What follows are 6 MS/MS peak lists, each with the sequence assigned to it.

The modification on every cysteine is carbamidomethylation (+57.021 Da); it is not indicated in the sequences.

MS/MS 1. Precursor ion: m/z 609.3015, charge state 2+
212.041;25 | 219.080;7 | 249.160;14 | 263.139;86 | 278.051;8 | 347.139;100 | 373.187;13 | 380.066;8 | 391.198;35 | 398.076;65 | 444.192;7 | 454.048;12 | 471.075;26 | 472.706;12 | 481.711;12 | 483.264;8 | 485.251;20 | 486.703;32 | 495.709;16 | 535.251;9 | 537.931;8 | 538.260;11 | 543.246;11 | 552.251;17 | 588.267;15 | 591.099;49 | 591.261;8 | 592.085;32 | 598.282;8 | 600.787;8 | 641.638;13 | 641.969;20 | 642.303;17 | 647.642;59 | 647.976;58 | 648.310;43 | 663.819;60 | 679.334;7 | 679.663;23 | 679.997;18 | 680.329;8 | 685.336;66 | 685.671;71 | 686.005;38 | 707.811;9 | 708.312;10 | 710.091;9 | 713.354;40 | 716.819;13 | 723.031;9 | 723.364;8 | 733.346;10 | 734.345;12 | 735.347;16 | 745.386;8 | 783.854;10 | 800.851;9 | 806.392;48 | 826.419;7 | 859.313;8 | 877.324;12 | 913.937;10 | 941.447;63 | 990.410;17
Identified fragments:
249.160 → a2
485.251 → y3
588.267 → b5-NH3
600.787 → precursor-NH3 2+
733.346 → b6
826.419 → y6
941.447 → y7
Peptide: YIDNVQYFR [fairly confident]
Modifications: none | Precursor mass error: +0.6 ppm | Bond coverage: 3 of 8 | Residues the ladder does not order: Y1-I2, N4-Q6, Y7-R9

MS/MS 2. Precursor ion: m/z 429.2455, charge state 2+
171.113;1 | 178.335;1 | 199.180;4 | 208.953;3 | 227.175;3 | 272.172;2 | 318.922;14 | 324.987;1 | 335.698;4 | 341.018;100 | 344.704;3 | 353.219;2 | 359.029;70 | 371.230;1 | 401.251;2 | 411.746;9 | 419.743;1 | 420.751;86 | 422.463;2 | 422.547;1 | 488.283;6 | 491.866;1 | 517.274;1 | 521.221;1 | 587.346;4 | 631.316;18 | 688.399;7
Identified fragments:
199.180 → a2
227.175 → b2
517.274 → y4
631.316 → y5
Peptide: LINENVR [fairly confident]
Modifications: none | Precursor mass error: -0.3 ppm | Bond coverage: 2 of 6 | Residues the ladder does not order: E4-R7

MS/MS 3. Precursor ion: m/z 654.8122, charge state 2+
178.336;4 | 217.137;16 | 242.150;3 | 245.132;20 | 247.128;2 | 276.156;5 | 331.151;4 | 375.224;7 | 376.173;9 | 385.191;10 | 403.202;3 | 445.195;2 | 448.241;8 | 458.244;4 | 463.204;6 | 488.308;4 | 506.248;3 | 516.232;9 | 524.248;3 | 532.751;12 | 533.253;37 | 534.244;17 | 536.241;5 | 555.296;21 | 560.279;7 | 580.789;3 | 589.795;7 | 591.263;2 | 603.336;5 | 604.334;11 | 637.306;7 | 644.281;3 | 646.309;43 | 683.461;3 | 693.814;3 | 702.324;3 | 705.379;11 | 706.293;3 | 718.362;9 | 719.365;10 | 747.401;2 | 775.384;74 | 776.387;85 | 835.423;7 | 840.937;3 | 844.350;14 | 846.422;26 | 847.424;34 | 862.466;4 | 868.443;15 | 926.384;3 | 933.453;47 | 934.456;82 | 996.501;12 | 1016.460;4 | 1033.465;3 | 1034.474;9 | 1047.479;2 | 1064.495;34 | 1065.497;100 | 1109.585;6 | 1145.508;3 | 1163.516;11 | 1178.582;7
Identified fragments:
217.137 → a2
245.132 → b2
276.156 → y2
375.224 → y3
376.173 → b3
403.202 → LMSA internal
445.195 → b4-H2O
463.204 → b4
488.308 → y4
506.248 → a5
516.232 → b5-H2O
532.751 → y10 2+
534.244 → b5
591.263 → b6
603.336 → y5
706.293 → b7
718.362 → y6
775.384 → y7
846.422 → y8
933.453 → y9
1033.465 → b10
1064.495 → y10
Peptide: MLMSAGDDIVEK [confident]
Modifications: none | Precursor mass error: -0.2 ppm | Bond coverage: 9 of 11 | Residues the ladder does not order: M1-L2, E11-K12

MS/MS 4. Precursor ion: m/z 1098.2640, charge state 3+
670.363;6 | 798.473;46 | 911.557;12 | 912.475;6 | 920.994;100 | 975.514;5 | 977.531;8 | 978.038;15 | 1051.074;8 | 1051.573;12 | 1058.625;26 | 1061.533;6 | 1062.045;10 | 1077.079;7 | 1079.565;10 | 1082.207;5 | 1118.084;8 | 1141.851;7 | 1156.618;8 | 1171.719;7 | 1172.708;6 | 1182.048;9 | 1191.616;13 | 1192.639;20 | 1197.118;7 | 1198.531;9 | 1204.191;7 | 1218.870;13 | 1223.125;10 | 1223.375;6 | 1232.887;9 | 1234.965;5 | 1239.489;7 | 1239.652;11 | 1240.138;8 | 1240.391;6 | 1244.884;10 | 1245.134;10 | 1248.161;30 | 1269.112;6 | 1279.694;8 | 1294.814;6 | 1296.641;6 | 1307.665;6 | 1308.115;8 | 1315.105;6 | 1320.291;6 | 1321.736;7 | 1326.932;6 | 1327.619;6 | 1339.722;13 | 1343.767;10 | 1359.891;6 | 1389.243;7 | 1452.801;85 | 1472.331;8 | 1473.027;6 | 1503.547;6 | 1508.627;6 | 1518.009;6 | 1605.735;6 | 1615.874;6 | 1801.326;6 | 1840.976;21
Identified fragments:
670.363 → b12 2+
798.473 → y7
911.557 → y8
912.475 → y18-NH3 2+
920.994 → y18 2+
975.514 → b19 2+
977.531 → y19 2+
978.038 → y19 2+ isotope
1051.074 → y20 2+
1051.573 → a10
1058.625 → y9
1061.533 → b21 2+
1079.565 → b10
1118.084 → b22 2+
1171.719 → y10
1191.616 → b23 2+
1192.639 → b11
1239.652 → b24-NH3 2+
1248.161 → b24 2+
1339.722 → b12
1343.767 → y12
1452.801 → b13
1615.874 → y15
1840.976 → y18
Peptide: YHQVGQGPVLIFIPGANGTGDIFLPLAEQLK [fairly confident]
Modifications: none | Precursor mass error: +1.4 ppm | Bond coverage: 10 of 30 | Residues the ladder does not order: Y1-L10, P14-A16, N17-T19, G20-D21, P25-K31

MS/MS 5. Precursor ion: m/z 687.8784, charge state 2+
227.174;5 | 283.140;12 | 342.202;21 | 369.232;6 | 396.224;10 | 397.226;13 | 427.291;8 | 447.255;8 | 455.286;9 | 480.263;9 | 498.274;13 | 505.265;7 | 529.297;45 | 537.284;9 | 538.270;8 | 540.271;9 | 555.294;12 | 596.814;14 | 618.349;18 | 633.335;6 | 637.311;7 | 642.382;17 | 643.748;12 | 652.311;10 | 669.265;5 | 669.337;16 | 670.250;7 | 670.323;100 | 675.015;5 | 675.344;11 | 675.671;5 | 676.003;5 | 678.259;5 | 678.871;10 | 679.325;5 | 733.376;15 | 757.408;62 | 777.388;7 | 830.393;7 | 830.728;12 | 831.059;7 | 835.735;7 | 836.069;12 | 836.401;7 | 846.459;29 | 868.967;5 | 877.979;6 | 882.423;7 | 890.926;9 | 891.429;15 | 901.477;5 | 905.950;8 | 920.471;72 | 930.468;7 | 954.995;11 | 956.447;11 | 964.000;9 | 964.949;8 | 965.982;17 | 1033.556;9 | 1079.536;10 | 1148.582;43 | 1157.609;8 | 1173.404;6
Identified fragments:
227.174 → b2
342.202 → b3
427.291 → a4
455.286 → b4
505.265 → LDLY internal
529.297 → y5
618.349 → b5
642.382 → y6
678.871 → precursor-H2O 2+
733.376 → b6
757.408 → y7
846.459 → b7
920.471 → y8
1033.556 → y9
1148.582 → y10
1157.609 → b10
Peptide: LLDLYDIPDVAK [confident]
Modifications: none | Precursor mass error: -1.4 ppm | Bond coverage: 7 of 11 | Residues the ladder does not order: P8-V10, A11-K12

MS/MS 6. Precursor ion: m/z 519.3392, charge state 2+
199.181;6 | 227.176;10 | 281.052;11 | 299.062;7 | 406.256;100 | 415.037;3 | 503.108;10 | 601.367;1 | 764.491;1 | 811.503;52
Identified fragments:
199.181 → a2
227.176 → b2
406.256 → y7 2+
601.367 → y5
764.491 → b7
811.503 → y7
Peptide: IIPLEVVVR [fairly confident]
Modifications: none | Precursor mass error: -0.6 ppm | Bond coverage: 3 of 8 | Source protein: Phosphoribosylaminoimidazole-succinocarboxamide synthase (purC, P65891) | Protein's organism: Staphylococcus aureus | Residues the ladder does not order: P3-L4, E5-V7, V8-R9

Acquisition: In terms of species, the sample is from Staphylococcus aureus. Proteins were digested with trypsin. The peptide ions were fragmented by CID; the mass spectrometer was LTQ Orbitrap.